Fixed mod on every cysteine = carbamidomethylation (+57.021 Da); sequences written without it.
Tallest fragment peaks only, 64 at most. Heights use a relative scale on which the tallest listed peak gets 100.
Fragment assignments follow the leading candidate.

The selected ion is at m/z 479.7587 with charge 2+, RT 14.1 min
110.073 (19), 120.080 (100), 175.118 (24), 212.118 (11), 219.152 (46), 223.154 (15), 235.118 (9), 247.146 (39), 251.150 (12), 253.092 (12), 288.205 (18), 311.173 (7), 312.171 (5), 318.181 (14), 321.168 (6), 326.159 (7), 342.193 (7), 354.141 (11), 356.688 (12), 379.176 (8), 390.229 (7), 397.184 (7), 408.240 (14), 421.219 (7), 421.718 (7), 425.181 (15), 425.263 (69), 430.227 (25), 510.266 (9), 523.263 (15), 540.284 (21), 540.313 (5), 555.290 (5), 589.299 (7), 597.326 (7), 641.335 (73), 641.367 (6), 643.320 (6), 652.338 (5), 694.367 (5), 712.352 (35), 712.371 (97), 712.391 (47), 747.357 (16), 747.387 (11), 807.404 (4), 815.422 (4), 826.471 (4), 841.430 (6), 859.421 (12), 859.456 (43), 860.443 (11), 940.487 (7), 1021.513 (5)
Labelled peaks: 110.073 -> imm(H); 120.080 -> imm(F); 175.118 -> y1; 219.152 -> a2; 223.154 -> internal HL-CO; 247.146 -> b2; 251.150 -> internal HL; 253.092 -> internal DH; 288.205 -> y2; 312.171 -> y5-H2O^2; 318.181 -> b3; 321.168 -> y5^2; 354.141 -> internal TDH; 356.688 -> y6^2; 408.240 -> y3-NH3; 421.219 -> y7-H2O^2; 421.718 -> y7-NH3^2; 425.181 -> internal ATDH; 425.263 -> y3; 430.227 -> y7^2; 523.263 -> y4-NH3; 540.284 -> y4; 641.335 -> y5; 694.367 -> y6-H2O; 712.371 -> y6; 841.430 -> y7-H2O; 859.456 -> y7
Proposed peptide: VFATDHLR
Assignment confidence: very high
PTMs: none | Elemental formula: C43H67N13O12 | Theoretical neutral mass: 957.5032 Da | Precursor mass error: -0.4 ppm | Share of listed intensity explained: 73% | Cleavages seen: 7 of 7 | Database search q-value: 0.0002

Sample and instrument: The sample was digested using trypsin. Measured on TripleTOF 5600.